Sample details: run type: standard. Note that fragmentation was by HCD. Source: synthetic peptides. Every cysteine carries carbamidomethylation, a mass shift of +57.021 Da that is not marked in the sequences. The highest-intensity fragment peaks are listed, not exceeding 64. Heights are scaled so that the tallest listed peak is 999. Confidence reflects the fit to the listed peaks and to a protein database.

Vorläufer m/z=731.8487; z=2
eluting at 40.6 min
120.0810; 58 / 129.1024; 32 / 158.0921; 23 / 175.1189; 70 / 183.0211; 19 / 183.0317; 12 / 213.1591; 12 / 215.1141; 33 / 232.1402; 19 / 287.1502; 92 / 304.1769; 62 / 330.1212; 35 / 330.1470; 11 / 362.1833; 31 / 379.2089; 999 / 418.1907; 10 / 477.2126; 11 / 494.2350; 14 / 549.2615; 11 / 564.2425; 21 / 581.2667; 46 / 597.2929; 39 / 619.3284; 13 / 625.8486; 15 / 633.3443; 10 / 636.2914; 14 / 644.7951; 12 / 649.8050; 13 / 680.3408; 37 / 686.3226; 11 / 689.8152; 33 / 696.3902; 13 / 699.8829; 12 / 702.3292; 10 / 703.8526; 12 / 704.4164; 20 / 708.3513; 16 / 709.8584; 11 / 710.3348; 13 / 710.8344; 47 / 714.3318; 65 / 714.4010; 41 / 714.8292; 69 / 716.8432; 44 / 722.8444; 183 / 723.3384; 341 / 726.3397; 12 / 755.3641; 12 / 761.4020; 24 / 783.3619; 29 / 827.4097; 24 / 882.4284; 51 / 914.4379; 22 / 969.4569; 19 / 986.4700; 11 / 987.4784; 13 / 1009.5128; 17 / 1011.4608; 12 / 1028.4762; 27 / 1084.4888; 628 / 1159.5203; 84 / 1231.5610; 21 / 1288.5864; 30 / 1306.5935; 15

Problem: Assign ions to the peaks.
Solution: 175.1189 -> y1 +R; 232.1402 -> y2 +G; 379.2089 -> y3 +F; 494.2350 -> y4 +D; 581.2667 -> y5 +S; 680.3408 -> y6 +V; 827.4097 -> y7 +F; 914.4379 -> y8 +S; 1028.4762 -> y9 +N; 1159.5203 -> y10 +M; 304.1769 -> b2 +FR; 549.2615 -> b4 +MN; 636.2914 -> b5 +S; 783.3619 -> b6 +F; 882.4284 -> b7 +V; 969.4569 -> b8 +S; 1084.4888 -> b9 +D; 1231.5610 -> b10 +F; 1288.5864 -> b11 +G; 644.7951 -> b11++; 158.0921 -> y1-NH3; 215.1141 -> y2-NH3; 362.1833 -> y3-NH3; 477.2126 -> y4-NH3; 564.2425 -> y5-NH3; 1011.4608 -> y9-NH3; 649.8050 -> y11-NH3++; 287.1502 -> b2-NH3; 418.1907 -> b3-NH3; 755.3641 -> a6; 722.8444 -> precursor-H2O++; 723.3384 -> precursor-NH3++; 120.0810 -> imm(F)

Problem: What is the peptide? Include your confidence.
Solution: FRMNSFVSDFGR, 99%